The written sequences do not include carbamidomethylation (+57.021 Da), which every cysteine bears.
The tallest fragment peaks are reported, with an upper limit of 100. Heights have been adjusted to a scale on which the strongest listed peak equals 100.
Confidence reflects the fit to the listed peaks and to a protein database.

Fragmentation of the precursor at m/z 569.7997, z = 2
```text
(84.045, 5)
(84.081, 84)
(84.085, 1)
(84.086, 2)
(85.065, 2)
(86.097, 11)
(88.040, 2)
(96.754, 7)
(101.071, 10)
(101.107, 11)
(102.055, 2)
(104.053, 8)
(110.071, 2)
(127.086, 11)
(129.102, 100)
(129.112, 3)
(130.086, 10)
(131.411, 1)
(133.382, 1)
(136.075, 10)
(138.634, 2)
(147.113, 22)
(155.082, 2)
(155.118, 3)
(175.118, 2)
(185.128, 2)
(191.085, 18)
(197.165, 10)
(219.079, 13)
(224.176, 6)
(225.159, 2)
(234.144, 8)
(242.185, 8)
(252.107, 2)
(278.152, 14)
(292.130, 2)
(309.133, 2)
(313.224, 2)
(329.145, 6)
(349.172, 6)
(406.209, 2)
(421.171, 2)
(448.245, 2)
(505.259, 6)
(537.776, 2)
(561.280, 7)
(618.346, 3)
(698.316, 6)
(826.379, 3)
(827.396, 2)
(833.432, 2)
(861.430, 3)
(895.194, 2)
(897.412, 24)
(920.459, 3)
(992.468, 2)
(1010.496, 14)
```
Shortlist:
1. KLAQEYQMK, probability 99%
Chemical formula: C50H83N13O15S
Theoretical neutral mass: 1137.5852 Da
Mass error: -0.3 ppm
Share of listed intensity explained: 74%
Backbone bonds with an ion: 7 of 8
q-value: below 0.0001
Precursor neutral mass: 1137.585 Da
Residues the ladder does not order: E5-Y6
Ion assignments: y(1)-H2O+ = 129.102; K-NH3 immonium = 84.081; y(7)+ = 897.412; y(1)+ = 147.113; y(2)+ = 278.152; y(8)+ = 1010.496; a(1)+ = 101.107; L/I immonium = 86.097; Y immonium = 136.075; Q immonium = 101.071; y(1)-NH3+ = 130.086; M immonium = 104.053; b(2)+ = 242.185; p-NH3++ = 561.280; b(2)-H2O+ = 224.176; y(5)+ = 698.316; internal AQE = 329.145; E-H2O immonium = 84.045; y(6)+ = 826.379; y(3)+ = 406.209; b(2)-NH3+ = 225.159; E immonium = 102.055; internal QEY = 421.171; b(3)+ = 313.224
Apparently also in the isolation window: M[Oxidation]ASSQLGVDSK (2+, m/z 569.78): b(2)+ = 219.079; y(2)+ = 234.144; y(3)+ = 349.172; y(5)+ = 505.259; y(6)+ = 618.346; y(8)+ = 833.432

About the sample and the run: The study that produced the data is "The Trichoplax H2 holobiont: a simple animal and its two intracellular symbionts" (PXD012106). Origin (species): Trichoplax sp. H2. Metaproteomics of whole Trichoplax H2 animals hosting two intracellular bacterial symbionts. Pooled samples of 10 or 30 individuals were analysed to characterise symbiont physiology. No experimental contrast between conditions is designed. The sample: material: whole animals. Peptides were generated by digestion with trypsin. Mass spectrometer: Q Exactive. Fragmentation method: HCD.